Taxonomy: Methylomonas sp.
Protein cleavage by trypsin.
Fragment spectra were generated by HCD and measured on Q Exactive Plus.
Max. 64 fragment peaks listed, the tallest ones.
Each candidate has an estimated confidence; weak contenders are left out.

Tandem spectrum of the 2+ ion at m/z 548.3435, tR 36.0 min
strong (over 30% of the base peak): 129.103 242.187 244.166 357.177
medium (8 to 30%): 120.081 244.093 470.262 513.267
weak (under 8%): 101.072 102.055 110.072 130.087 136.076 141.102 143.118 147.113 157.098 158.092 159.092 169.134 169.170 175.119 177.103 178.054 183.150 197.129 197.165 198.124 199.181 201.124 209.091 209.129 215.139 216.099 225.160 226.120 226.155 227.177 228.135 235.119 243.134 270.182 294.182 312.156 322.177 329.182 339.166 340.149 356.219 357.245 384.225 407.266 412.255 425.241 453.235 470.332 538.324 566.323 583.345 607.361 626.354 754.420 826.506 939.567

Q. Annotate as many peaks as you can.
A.
- imm. E, 102.055
- a1, 129.103
- y1-NH3, 130.087
- y1, 147.113
- b1, 157.098
- IL-CO internal, 199.181
- EI-CO internal, 215.139
- NE-CO internal, 216.099
- y2-H2O, 226.155
- IL internal, 227.177
- LN internal, 228.135
- a2, 242.187
- EI internal, 243.134
- NE internal, 244.093
- y2, 244.166
- b2, 270.182
- LNE-H2O internal, 339.166
- EIL internal, 356.219
- LNE internal, 357.177
- b3, 384.225
- LNEI internal, 470.262
- y4, 470.332
- b4, 513.267
- b5, 626.354
- y7, 826.506

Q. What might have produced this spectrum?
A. [+57.0215]-VLNEILIPK - 90%

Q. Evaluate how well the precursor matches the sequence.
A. The deviation from the calculated m/z of 548.3422 is +2.3 ppm.